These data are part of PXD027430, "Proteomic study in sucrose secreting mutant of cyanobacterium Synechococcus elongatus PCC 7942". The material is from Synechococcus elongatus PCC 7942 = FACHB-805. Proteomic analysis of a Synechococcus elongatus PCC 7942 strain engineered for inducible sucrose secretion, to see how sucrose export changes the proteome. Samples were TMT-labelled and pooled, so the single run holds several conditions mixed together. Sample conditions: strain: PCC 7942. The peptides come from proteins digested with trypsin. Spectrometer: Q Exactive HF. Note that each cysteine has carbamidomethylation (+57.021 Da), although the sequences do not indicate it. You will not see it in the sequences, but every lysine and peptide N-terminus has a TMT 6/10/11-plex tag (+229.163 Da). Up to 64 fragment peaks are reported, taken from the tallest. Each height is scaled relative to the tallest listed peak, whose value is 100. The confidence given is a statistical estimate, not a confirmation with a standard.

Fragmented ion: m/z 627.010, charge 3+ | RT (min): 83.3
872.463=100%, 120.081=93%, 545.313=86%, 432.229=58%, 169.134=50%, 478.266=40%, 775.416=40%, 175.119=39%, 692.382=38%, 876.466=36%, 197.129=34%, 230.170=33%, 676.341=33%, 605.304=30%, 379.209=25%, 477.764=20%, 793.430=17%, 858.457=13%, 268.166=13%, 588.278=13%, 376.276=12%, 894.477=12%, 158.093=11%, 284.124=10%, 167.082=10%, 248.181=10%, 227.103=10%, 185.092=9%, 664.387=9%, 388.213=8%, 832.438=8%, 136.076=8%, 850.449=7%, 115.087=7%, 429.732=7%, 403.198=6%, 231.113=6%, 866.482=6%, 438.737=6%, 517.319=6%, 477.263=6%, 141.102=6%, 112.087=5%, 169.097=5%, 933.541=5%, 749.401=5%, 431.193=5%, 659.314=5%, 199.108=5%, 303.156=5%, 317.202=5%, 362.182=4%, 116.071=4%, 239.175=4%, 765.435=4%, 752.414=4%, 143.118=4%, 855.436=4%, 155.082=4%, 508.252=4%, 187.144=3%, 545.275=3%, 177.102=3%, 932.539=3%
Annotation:
112.087	R-NH3 immonium
120.081	F immonium
141.102	int. AP-CO
158.093	y1-NH3
169.097	int. AP
169.134	int. PV-CO
175.119	y1
197.129	int. PV
199.108	int. PE-CO
227.103	int. PE
230.170	intact tag
268.166	int. PVA
284.124	int. PEG
303.156	y5++
317.202	b1
362.182	y3-NH3
379.209	y3
431.193	int. PEGF
432.229	b2
508.252	y4
517.319	a3
545.313	b3
588.278	y5-NH3
605.304	y5
659.314	y6-NH3
664.387	a4
676.341	y6
692.382	b4
765.435	a5
775.416	y7
793.430	b5
855.436	y8-NH3
866.482	a6
872.463	y8
876.466	b6-H2O
894.477	b6
Suggested sequence: SDLFTTIPVAPEGFR
Confidence: almost certain, 99%
Other contenders: n/a
Mods: only the fixed ones
Chemical formula: C84[13C]4H136N19[15N]O25
Share of listed intensity explained: 79%
Cleavages seen: 13 of 14
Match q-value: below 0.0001
Protein: GTPase Era (era, Q31RX7)
Organism: Synechococcus elongatus
Order taken from the database: G13-F14